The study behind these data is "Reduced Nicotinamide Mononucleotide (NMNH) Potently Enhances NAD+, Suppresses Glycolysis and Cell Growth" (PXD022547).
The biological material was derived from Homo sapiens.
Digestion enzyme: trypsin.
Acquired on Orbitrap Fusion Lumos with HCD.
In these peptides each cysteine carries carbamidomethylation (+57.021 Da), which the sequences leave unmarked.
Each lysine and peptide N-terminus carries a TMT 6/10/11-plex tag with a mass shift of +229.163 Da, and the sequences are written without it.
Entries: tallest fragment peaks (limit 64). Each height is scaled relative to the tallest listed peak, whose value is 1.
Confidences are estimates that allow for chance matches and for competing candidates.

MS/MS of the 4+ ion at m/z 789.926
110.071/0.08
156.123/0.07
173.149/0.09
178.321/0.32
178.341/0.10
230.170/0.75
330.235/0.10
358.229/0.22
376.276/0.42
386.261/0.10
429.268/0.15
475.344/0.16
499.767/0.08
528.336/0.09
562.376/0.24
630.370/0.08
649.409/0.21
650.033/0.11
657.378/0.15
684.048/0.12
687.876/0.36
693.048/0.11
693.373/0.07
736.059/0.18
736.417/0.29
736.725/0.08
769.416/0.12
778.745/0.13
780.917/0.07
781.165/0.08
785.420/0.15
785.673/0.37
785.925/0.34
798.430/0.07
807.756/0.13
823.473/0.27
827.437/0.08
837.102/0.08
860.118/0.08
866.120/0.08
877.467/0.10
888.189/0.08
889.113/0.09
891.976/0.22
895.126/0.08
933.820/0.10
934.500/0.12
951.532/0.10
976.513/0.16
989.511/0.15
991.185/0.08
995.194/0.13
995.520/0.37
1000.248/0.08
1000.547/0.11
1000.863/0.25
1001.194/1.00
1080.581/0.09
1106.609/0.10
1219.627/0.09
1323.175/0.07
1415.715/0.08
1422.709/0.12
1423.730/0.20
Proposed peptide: QAVEMKNDKSEEEQSSSSVK
ID confidence: 99%
PTMs: only the fixed ones
Formula: C121[13C]16H230N30[15N]4O47S
Monoisotopic mass: 3155.6791 Da
Intensity explained: 50%
Bonds covered: 15 of 19
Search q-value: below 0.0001
Source protein: Heterogeneous nuclear ribonucleoproteins C1/C2 (HNRNPC, P07910)
Residues: 224-243
Order taken from the database: M5-N7, K9-E11
Peak annotations:
ion	m/z
intact tag	230.17
a1	330.24
b1	358.23
y1	376.28
b2	429.27
y2	475.34
b3	528.34
y3	562.38
b7++	630.37
y4	649.41
b11+++	650.03
b4	657.38
b8++	687.88
b12+++	693.05
b13+++	736.06
b14+++	778.75
parent-H2O++++	785.42
parent-NH3++++	785.67
parent-NH3++++ isotope	785.93
b15+++	807.76
y6	823.47
y12++	891.98
y19+++	933.82
y7-NH3	934.50
y7	951.53
y8	1080.58